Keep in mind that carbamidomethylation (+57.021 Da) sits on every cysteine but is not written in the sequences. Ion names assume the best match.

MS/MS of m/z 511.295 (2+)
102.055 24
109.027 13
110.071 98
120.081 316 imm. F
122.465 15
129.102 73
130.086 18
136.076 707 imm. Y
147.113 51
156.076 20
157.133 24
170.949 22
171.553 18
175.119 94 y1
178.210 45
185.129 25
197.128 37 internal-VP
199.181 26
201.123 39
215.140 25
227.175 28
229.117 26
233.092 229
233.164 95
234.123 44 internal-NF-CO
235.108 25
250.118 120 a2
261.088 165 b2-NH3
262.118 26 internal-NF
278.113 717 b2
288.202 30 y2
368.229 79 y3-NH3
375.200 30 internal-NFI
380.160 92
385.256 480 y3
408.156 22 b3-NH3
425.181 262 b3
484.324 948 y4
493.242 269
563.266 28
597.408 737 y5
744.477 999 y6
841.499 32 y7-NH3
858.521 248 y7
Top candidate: YNFIVPLR
Confidence: confident, 99%
Other possibilities: -
Elemental formula: C50H76N12O11; Explained intensity: 82%; Bond coverage: 7 of 7; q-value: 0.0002; Observed mass: 1020.575 Da; Cleavage: one end was not made by the enzyme; Order not fixed by the main ion series: none

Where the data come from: Experimental condition: run type: standard; material: synthetic tryptic peptide pool. Data were collected with HCD fragmentation on Orbitrap Fusion ETD. Origin: chemical peptide synthesis.